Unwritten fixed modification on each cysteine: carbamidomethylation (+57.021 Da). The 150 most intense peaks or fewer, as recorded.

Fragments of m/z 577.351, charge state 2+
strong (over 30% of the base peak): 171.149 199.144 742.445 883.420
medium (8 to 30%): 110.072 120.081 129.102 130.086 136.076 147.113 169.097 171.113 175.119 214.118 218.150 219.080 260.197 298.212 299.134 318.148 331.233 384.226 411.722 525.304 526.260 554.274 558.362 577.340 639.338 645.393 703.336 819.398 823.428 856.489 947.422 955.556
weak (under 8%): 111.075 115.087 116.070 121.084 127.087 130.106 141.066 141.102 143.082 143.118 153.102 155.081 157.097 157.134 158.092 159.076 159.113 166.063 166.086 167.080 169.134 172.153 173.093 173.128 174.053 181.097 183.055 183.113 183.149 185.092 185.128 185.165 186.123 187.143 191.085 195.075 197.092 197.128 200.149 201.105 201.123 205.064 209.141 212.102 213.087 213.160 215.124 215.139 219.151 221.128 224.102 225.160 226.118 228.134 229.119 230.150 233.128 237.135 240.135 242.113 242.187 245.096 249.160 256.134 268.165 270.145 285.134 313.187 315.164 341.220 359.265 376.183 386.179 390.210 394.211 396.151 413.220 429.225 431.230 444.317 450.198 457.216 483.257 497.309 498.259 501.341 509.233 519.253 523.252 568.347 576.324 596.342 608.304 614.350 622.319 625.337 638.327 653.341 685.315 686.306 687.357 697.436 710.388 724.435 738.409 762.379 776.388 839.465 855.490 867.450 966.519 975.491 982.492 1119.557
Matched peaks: y1+ +K = 147.11, y2+ +A = 218.15, y3+ +I = 331.23, y4+ +L = 444.32, y5+ +G = 501.34, y6+ +G = 558.36, y7+ +S = 645.39, y8+ +P = 742.45, y9+ +N = 856.49, y10+ +V = 955.56, b2+ +VV = 199.14, b3+ +V = 298.21, b6+ +NPS = 596.34, b8+ +GG = 710.39, y1-H2O+ = 129.10, y1-NH3+ = 130.09, y2-NH3+ = 201.12, y8-H2O+ = 724.44, y9-NH3+ = 839.47, a2+ = 171.15, p-H2O++ = 568.35, internal GL-CO = 143.12, internal PS-CO = 157.10, internal IA-CO = 157.13, internal PS-H2O = 167.08, internal GL = 171.11, internal PS = 185.09, internal IA = 185.13, internal VN-CO = 186.12, internal NP = 212.10, internal VN = 214.12, internal PSG-H2O = 224.10, internal GGL = 228.13, internal PSG = 242.11, internal NPS = 299.13, internal VVN = 313.19, internal SGGL = 315.16, internal GGLI = 341.22, internal PSGGLI = 525.30, y1-H2O+ isotope = 130.11, a2+ isotope = 172.15, b2+ isotope = 200.15, internal VN isotope = 215.12, y2+ isotope = 219.15
Peptide: VVVNPSGGLIAK (prob. 99%)
Modified residues: none; Elemental formula: C52H92N14O15; Theoretical neutral mass: 1152.6867 Da; Matched intensity: 50%; Cleavages seen: 10 of 11; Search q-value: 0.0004; Precursor neutral mass: 1152.687 Da; Stretches of unproven order: none

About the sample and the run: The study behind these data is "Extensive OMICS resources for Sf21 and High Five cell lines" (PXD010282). Species in the dataset: Spodoptera frugiperda and Trichoplusia ni. Sample conditions: strain: Sf21; material: cells; extract: tryptic peptides, high pH reversed-phase prefractionated; method: MaxQuant Andromeda peak list, HCD FTMS. Cleavage enzyme: trypsin. Charge deconvolution was applied to those fragments whose charge was readable.